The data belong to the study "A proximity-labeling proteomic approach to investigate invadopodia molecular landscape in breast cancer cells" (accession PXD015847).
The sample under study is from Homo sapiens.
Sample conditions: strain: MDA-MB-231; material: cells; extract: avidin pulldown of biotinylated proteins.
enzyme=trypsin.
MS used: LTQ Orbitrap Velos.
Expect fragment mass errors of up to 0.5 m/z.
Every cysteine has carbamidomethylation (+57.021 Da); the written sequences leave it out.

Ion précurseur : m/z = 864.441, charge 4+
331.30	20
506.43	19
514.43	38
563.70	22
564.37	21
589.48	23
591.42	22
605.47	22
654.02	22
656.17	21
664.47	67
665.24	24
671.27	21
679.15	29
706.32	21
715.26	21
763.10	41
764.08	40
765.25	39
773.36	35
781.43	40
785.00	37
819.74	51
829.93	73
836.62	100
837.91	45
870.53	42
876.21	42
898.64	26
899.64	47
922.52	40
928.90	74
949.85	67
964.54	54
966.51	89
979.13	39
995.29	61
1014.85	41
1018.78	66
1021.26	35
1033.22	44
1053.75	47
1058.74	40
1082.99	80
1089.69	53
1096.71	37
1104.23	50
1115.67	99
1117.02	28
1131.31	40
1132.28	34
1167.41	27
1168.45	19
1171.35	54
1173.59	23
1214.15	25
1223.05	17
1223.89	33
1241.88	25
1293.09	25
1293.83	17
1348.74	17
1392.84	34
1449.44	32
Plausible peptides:
1. LPANYLAQEDYAAHFLLGLIDDLQHCLVNK | near certain
Modifications: only the fixed ones; Molecular formula: C157H240N40O46S; Monoisotopic mass: 3453.7391 Da; Intensity explained: 19%; Bond coverage: 11 of 29; Measured neutral mass: 3453.735 Da
Peaks accounted for:
ion	m/z
b10	1115.67
y16²⁺	949.85
y18²⁺	1053.75
y15²⁺	876.21
y13²⁺	763.10
y27³⁺	1058.74
y17³⁺	679.15
y7	898.64
y22²⁺	1293.09
y9²⁺	563.70
y8²⁺	506.43
b22²⁺	1223.05